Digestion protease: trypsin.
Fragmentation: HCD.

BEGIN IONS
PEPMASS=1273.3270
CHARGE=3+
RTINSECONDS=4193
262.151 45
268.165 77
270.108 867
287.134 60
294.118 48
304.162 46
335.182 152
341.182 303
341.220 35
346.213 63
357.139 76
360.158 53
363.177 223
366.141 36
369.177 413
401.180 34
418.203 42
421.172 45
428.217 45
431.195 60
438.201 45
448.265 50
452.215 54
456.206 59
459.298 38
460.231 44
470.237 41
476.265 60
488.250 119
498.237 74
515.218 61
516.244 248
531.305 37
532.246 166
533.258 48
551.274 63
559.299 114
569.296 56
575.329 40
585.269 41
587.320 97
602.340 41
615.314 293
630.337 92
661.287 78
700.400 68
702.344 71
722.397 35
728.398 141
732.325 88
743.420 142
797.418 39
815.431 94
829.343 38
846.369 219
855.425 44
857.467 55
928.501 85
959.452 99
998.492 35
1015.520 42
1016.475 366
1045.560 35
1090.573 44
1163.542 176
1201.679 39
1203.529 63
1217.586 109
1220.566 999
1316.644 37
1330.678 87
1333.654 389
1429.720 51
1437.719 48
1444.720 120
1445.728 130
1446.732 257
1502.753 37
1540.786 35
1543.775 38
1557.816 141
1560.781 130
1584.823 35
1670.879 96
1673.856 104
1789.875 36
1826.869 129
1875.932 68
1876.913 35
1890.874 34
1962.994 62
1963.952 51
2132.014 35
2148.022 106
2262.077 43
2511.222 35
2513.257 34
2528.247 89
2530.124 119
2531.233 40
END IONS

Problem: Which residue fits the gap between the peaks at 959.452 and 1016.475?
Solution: That is a gap of 57.023, so it matches glycine (G) (residue mass 57.021).

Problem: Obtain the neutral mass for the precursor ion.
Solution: Taking the proton mass 1.00728 off the m/z and then multiplying by 3 gives 3816.959 Da.

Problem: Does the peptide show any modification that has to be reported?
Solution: No, nothing to report.

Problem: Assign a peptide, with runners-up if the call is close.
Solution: LSPGDVFVIPAGHPVAINASSDLNLIGFGINAENNER
Reliability: 99%

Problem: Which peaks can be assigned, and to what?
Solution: y11 1220.566 | internal PGD 270.108 | internal PGDV 369.177 | y12 1333.654 | y9 1016.475 | internal PGDVFV 615.314 | y13 1446.732 | internal PGDVF 516.244 | internal PAGH 363.177 | y7 846.369 | y10 1163.542 | y4 532.246 | b16 1557.816 | y14 1560.781 | y28^2 1445.728 | internal PAGHPV 559.299 | y20 2148.022 | y15 1673.856 | y8 959.452 | b8 815.431 | y24 2528.247 | y6 732.325 | b9 928.501 | y5 661.287 | internal PVA 268.165 | internal SPGD 357.139 | y17 1875.932 | internal VFV 346.213 | y11-17 1203.529 | b6-18 551.274 | y4-17 515.218 | y2-17 287.134 | b6 569.296 | b5-18 452.215 | y13-17 1429.720 | y2 304.162 | internal INAE 428.217 | internal PAGHP 460.231 | y3 418.203 | b21^2 1015.520 | b8-18 797.418 | internal VFVI 459.298 | y7-17 829.343 | y24-17 2511.222 | internal LNL 341.220 | y3-17 401.180